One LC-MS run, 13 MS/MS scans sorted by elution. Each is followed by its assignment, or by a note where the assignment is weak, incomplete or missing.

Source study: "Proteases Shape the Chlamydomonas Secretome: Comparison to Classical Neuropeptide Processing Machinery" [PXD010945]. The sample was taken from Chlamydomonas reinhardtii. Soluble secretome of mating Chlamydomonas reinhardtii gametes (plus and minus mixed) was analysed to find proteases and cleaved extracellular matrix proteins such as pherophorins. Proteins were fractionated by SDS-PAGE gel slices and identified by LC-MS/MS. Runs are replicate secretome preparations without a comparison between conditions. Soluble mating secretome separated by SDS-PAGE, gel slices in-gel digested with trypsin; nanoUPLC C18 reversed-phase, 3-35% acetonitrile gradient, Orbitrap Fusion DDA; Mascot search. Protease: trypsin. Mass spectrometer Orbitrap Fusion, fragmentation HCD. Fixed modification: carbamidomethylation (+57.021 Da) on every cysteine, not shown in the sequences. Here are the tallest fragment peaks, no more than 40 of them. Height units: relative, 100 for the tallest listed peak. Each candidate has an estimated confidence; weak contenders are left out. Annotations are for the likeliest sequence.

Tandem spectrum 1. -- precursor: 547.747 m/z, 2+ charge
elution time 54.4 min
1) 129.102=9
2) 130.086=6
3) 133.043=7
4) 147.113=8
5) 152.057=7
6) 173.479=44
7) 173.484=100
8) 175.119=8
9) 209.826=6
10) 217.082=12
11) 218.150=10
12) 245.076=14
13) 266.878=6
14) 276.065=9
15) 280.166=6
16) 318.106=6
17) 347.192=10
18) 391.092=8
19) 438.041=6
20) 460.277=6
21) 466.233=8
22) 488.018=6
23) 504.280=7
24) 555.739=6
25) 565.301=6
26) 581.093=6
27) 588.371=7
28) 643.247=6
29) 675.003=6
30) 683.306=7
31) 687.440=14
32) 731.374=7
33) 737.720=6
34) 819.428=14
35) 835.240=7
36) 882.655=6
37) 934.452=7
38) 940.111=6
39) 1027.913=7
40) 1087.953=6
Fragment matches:
  147.113 y1+
  218.150 y2+
  347.192 y3+
  460.277 y4+
  819.428 y7+
  934.452 y8+
  276.065 b2+
  391.092 b3+
  129.102 y1-H2O+
  130.086 y1-NH3+
  133.043 a1+
Peptide: CDDMIIEAK [high, 99%]

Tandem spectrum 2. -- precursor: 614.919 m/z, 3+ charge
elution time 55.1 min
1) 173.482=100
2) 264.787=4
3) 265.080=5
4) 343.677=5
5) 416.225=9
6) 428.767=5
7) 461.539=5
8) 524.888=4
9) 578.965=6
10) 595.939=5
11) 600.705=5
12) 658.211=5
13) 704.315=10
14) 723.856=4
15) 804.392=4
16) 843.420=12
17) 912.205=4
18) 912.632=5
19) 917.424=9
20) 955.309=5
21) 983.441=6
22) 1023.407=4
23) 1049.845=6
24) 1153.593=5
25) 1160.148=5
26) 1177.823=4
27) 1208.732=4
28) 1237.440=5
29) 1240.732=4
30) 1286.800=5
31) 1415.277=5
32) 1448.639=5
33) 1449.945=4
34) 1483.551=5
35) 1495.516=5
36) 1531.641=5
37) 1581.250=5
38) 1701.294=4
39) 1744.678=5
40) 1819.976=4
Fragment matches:
  416.225 y4+
  704.315 y6+
  917.424 y8+
Peptide: MMEQCVM(+15.99)NVCQPGSR [very low, 35%]; MM(+15.99)EQCVMNVCQPGSR [very low, 15%]; M(+15.99)MEQCVMNVCQPGSR [very low, 10%]
Positional isomers that this scan does not fully resolve.

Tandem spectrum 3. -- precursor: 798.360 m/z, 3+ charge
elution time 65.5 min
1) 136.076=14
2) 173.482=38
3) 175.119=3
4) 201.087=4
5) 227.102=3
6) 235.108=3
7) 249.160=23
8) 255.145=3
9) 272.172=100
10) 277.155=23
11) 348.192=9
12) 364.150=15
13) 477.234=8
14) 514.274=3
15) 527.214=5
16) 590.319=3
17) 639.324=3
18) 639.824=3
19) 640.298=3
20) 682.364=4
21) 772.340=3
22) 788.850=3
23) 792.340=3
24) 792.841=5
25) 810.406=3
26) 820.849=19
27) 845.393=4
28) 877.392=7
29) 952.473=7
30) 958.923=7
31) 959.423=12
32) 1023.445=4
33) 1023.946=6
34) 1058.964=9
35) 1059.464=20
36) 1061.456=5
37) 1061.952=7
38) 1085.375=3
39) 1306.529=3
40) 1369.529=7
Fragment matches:
  175.119 y1+
  272.172 y2+
  772.340 y6+
  792.340 y14++
  820.849 y15++
  877.392 y16++
  958.923 y17++
  1023.445 y18++
  1058.964 y19++
  277.155 b2+
  348.192 b3+
  477.234 b4+
  640.298 b5+
  810.406 b7+
  1061.456 b19++
  255.145 y2-NH3+
  788.850 y15-CH4SO++
  845.393 y16-CH4SO++
  249.160 a2+
  201.087 int AE
  235.108 int YA
  364.150 int YAE
  527.214 int YAEY
  136.076 Imm-Y
  792.841 y14++ isotope
  959.423 y17++ isotope
  1023.946 y18++ isotope
  1059.464 y19++ isotope
  1061.952 b19++ isotope
Peptide: IYAEYLGGAVTCDAHHM(+15.99)TDPR [fairly high, 90%]

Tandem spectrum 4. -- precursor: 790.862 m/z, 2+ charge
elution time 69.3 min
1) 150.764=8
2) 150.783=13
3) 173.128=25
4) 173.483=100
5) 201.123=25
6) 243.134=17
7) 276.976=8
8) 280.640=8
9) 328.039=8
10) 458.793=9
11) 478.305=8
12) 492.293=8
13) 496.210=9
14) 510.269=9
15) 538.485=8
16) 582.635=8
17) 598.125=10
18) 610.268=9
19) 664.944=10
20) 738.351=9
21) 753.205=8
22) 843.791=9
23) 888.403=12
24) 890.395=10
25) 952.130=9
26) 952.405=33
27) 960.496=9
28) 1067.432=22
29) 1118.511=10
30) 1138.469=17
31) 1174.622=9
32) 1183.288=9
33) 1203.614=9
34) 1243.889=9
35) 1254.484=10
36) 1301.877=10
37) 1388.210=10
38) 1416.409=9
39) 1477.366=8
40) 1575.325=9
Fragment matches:
  610.268 y5+
  952.405 y8+
  1067.432 y9+
  1138.469 y10+
  201.123 b2+
  888.403 y8-CH4SO+
  173.128 a2+
Peptide: SIIEADPNMANM(+15.99)MK [low, 45%]; SIIEADPNMANMM(+15.99)K [low, 40%]
Positional isomers that this scan does not fully resolve.

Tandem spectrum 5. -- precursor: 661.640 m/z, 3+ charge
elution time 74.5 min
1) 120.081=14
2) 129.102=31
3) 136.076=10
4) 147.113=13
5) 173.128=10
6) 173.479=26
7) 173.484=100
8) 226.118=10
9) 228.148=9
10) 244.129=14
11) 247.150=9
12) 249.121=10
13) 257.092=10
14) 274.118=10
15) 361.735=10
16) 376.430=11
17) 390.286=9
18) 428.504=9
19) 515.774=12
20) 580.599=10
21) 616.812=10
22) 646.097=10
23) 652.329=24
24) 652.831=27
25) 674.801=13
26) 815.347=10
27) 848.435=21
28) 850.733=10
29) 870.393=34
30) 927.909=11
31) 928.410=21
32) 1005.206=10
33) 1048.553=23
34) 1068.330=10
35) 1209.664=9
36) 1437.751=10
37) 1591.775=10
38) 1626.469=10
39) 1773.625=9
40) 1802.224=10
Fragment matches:
  147.113 y1+
  674.801 y11++
  870.393 y14++
  580.599 y14+++
  927.909 y15++
  244.129 b2+
  129.102 y1-H2O+
  226.118 b2-H2O+
  120.081 Imm-F
  136.076 Imm-Y
  928.410 y15++ isotope
Peptide: KDPFFCGHDNYDQLVK [fairly high, 90%]

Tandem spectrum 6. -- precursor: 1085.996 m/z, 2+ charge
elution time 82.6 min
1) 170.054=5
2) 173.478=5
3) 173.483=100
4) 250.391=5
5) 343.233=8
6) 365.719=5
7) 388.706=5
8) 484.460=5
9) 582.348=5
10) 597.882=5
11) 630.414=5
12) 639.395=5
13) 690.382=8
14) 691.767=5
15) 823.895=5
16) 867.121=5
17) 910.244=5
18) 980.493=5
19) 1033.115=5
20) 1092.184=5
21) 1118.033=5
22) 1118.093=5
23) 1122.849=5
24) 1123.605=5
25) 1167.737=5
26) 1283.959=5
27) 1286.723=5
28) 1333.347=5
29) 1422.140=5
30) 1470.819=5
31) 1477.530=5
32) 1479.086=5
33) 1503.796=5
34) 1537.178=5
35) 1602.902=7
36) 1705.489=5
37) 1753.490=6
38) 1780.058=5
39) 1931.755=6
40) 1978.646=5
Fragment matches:
  343.233 y3+
  690.382 y6+
Peptide: MGSTDAEGLCGIAM(+15.99)APSYPVK [low, 50%]; M(+15.99)GSTDAEGLCGIAMAPSYPVK [very low, 10%]
Positional isomers that this scan does not fully resolve.

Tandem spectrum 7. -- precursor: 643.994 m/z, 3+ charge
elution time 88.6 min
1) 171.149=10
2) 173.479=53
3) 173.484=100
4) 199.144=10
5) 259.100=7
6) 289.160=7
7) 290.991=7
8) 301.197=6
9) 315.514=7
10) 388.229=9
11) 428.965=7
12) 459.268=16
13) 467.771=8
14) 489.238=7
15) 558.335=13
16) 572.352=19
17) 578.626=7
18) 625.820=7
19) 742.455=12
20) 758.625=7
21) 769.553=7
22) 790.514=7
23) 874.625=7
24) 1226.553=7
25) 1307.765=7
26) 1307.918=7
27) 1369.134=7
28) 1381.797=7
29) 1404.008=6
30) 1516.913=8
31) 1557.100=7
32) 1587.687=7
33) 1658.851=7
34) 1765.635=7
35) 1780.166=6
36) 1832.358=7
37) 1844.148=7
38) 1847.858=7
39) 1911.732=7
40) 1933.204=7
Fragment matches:
  289.160 y2+
  459.268 y4+
  572.352 y5+
  742.455 y7+
Peptide: EIEGGNIMESQGILVANR [low, 60%]

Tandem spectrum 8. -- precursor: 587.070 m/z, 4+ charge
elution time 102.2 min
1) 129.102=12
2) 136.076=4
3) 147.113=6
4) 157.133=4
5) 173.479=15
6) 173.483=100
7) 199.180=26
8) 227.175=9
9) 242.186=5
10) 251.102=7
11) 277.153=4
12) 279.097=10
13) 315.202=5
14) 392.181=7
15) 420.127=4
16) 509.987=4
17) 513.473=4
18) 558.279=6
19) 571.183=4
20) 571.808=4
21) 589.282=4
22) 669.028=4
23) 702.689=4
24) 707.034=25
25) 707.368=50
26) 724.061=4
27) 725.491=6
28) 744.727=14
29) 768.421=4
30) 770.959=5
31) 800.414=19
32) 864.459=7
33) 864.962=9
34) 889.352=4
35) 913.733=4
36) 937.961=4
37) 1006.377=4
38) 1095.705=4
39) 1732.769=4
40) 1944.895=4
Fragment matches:
  147.113 y1+
  800.414 y14++
  864.459 y15++
  707.034 y18+++
  744.727 y19+++
  227.175 b2+
  129.102 y1-H2O+
  199.180 a2+
  392.181 int LDY
  136.076 Imm-Y
  707.368 y18+++ isotope
  864.962 y15++ isotope
Peptide: LLDYIKPDFVHIM(+15.99)QAGEIVK [fairly high, 90%]

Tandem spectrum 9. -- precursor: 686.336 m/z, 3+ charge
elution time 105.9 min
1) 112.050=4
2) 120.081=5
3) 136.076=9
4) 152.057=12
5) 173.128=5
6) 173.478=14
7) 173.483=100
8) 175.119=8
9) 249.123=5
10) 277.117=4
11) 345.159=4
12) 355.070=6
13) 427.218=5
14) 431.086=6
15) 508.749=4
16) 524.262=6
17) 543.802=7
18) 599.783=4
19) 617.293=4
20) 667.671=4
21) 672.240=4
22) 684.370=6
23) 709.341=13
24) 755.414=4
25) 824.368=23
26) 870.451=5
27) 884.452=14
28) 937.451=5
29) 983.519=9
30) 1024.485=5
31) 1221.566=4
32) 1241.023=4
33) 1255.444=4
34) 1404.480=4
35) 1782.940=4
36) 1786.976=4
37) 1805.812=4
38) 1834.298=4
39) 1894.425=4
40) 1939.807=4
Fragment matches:
  175.119 y1+
  524.262 y3+
  709.341 y5+
  824.368 y6+
  937.451 y7+
  1024.485 y8+
  870.451 b8+
  345.159 int CLA
  136.076 Imm-Y
Peptide: VGQLCLAQYSLDGQWYR [fairly high, 90%]
Probably co-isolated: EFIVEAYQVFK, 2+, precursor 686.86. Ions: b2+ 277.117, y5+ 684.370, y6+ 755.414, y7+ 884.452, y8+ 983.519

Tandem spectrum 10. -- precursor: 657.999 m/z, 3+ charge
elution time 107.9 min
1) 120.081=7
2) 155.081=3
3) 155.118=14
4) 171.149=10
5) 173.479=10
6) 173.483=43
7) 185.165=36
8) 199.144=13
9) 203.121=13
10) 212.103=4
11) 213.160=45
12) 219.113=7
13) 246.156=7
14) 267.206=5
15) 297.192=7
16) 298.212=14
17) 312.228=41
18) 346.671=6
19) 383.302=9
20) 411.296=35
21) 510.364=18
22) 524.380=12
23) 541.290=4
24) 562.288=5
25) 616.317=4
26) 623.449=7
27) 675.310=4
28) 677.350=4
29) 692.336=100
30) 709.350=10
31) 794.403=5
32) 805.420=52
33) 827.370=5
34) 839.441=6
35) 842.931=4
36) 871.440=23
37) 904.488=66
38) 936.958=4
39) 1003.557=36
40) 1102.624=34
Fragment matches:
  616.317 y9++
  709.350 y11++
  794.403 y13++
  842.931 y14++
  562.288 y14+++
  871.440 y15++
  936.958 y16++
  677.350 y11-CH4SO++
  839.441 y15-CH4SO++
  203.121 a2+
  212.103 int GPG
  120.081 Imm-F
Peptide: VMGPGIADLFM(+15.99)RPYNFK [fairly high, 90%]

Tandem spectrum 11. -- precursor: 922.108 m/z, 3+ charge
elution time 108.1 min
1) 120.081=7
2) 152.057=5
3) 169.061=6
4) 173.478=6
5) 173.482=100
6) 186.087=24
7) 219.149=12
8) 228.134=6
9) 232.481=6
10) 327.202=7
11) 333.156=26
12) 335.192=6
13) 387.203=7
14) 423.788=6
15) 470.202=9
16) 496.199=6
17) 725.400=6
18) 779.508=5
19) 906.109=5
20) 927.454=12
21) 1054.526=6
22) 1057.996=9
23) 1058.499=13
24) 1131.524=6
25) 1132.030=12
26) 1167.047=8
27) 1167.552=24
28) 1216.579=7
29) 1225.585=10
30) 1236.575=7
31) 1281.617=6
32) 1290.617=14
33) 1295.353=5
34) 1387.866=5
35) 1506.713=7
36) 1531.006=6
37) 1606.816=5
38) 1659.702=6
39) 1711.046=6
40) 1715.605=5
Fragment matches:
  335.192 y3+
  1236.575 y11+
  1506.713 y14+
  927.454 y17++
  1057.996 y19++
  1131.524 y20++
  1167.047 y21++
  1216.579 y22++
  186.087 b2+
  333.156 b3+
  169.061 b2-NH3+
  496.199 int TCPH
  120.081 Imm-F
  1058.499 y19++ isotope
  1132.030 y20++ isotope
Peptide: GQFVAFTCPHIGNVGINLEDMESTK [fairly high, 90%]

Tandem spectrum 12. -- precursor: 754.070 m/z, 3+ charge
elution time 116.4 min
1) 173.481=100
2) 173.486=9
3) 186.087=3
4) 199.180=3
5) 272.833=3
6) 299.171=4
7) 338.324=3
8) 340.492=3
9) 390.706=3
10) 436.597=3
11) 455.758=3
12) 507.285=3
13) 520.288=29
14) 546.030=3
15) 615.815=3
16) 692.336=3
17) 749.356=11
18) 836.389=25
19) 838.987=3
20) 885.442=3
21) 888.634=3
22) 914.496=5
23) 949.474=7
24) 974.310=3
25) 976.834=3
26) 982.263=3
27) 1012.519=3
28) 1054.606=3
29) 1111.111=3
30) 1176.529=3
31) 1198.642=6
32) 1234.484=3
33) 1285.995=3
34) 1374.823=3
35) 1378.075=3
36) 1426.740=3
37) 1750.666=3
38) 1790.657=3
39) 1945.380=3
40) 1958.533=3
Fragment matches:
  520.288 y4+
  692.336 y6+
  749.356 y7+
  836.389 y8+
  949.474 y9+
  914.496 b9+
  1198.642 b12+
  615.815 y12-NH3++
  299.171 int GQL
Peptide: AGTTLTQQLVGQLISGGDPTFR [fairly high, 90%]

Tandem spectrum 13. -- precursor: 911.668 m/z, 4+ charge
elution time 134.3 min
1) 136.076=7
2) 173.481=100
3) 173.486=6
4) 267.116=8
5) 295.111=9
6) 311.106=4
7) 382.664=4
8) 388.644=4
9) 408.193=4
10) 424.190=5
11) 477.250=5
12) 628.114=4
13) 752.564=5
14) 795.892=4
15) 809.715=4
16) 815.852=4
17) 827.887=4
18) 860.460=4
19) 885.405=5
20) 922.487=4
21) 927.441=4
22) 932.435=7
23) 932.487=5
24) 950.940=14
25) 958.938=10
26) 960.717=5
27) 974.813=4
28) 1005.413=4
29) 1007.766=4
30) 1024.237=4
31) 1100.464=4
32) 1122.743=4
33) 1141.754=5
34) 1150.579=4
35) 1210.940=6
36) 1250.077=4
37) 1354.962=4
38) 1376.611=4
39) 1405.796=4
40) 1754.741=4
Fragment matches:
  477.250 y4+
  827.887 y14++
  885.405 y15++
  958.938 y16++
  295.111 b2+
  408.193 b3+
  795.892 y14-CH4SO++
  267.116 a2+
  136.076 Imm-Y
Peptide: MYIQDKVEEYADEIFDLLDNGAHM(+15.99)YFCGLK [low, 45%]; M(+15.99)YIQDKVEEYADEIFDLLDNGAHMYFCGLK [very low, 15%]
Positional isomers that this scan does not fully resolve.